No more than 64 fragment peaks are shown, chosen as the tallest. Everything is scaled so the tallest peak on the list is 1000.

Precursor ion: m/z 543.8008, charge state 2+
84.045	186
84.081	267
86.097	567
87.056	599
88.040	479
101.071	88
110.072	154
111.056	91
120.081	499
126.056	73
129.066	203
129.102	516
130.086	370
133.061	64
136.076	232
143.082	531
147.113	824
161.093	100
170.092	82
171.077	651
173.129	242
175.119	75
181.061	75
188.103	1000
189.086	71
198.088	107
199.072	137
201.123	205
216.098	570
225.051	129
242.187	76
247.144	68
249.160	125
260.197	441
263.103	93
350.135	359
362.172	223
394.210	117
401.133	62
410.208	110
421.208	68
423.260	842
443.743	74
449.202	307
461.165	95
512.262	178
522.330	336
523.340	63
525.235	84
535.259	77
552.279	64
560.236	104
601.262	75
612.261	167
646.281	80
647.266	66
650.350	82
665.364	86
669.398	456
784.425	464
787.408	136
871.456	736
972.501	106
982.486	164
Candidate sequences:
1) SLVHDLFQK	99%
Formula: C50H79N13O14
Monoisotopic mass: 1085.5869 Da
Cleavages seen: 6 of 8
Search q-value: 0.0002
Observed mass: 1085.587 Da
Labelled peaks:
147.113 y(1)
650.350 y(5)
787.408 y(6)
394.210 y(6)++
443.743 y(7)++
201.123 b(2)
552.279 b(5)
665.364 b(6)
129.102 y(1)-H2O
130.086 y(1)-NH3
173.129 a(2)
84.045 Imm-Q-NH3
84.081 Imm-K-NH3
86.097 Imm-L/I
88.040 Imm-D
101.071 Imm-Q
110.072 Imm-H
120.081 Imm-F

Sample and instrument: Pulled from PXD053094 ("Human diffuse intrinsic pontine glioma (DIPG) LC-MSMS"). Sample: Homo sapiens. Sample details: material: anti-Flag immunoprecipitate from whole-cell lysate; extract: Flag affinity pull-down, SDS-PAGE gel bands. The peptides come from proteins digested with trypsin. Run on Q Exactive HF, fragmented with HCD.